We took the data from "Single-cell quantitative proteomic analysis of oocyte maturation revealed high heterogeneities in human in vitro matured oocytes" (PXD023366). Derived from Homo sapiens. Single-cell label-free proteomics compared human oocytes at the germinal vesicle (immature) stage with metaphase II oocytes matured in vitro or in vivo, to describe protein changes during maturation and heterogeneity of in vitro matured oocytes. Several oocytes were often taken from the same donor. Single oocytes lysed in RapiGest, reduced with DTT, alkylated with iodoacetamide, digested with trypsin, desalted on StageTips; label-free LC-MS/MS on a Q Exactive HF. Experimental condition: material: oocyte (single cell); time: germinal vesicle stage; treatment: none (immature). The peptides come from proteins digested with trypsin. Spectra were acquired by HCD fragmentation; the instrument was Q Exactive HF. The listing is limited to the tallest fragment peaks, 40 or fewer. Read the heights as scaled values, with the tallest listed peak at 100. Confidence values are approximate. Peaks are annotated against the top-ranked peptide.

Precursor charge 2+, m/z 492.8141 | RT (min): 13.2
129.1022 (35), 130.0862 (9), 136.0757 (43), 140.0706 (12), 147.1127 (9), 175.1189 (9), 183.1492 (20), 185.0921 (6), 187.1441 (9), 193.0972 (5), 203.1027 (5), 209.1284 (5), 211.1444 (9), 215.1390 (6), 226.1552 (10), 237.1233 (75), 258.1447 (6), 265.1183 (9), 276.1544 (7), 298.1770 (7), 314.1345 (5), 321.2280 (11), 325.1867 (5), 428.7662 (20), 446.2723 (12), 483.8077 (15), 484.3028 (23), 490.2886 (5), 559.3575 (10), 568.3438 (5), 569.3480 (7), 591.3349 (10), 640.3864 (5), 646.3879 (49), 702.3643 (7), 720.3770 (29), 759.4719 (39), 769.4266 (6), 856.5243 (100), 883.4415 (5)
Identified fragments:
175.12	y1
183.15	int(PL-28)
187.14	int(IT-28)
209.13	b2-17
211.14	int(PL)
215.14	int(IT)
226.16	b2
258.14	int(SLG)
298.18	int(PLS)
321.23	b3-18
428.77	y8^2
446.27	y4
483.81	parent-18^2
484.30	parent-17^2
559.36	y5
646.39	y6
759.47	y7
856.52	y8
Likeliest peptide: KPLSLGITR (99%)
Modified residues: none | Chemical formula: C44H81N13O12 | Calculated mass: 983.6128 Da | Precursor error: +0.9 ppm | Intensity explained: 54% | Bonds covered: 6 of 8 | Organism: Homo sapiens | Neutral mass: 983.614 Da | Order not shown by the fragments: G6-T8
Probable co-eluting peptide: TYETTLEK/2 at m/z 492.75, with y1 147.11, b2 265.12, y2 276.15, y4 490.29, y5 591.33, y6 720.38, y7 883.44